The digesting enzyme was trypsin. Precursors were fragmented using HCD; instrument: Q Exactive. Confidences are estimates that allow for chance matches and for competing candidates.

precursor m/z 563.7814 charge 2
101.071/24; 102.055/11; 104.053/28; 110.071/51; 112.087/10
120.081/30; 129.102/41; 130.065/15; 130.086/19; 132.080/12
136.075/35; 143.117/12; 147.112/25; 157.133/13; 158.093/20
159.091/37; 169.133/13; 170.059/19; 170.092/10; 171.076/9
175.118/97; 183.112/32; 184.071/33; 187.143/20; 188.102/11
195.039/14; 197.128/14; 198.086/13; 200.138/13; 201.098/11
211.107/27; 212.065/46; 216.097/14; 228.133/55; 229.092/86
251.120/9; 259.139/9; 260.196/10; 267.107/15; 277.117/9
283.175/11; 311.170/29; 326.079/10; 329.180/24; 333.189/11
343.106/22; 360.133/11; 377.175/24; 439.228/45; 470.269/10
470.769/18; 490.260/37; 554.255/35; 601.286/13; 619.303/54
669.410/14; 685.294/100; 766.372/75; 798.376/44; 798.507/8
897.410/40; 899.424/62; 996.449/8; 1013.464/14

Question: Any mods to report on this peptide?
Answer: No, there is none to report.

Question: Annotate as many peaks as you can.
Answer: 685.29 (y5); 175.12 (y1); 899.42 (y7); 228.13 (b2); 439.23 (y3); 798.38 (y6); 554.26 (y4); 136.08 (imm(Y)); 311.17 (b3-H2O); 104.05 (imm(M)); 211.11 (b2-NH3); 329.18 (b3); 158.09 (y1-NH3); 1013.46 (y8); 200.14 (a2); 112.09 (imm(R-NH3)); 259.14 (y2-NH3); 996.45 (y8-NH3)

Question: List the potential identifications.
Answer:
#1 LNTIMDYTR | almost certain, 99%

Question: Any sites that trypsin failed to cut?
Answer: No site was missed.

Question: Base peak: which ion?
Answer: What appears at m/z 685.294 is y5, namely the last 5 residues (MDYTR), charge 1+.

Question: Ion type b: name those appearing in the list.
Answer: b2 and b3.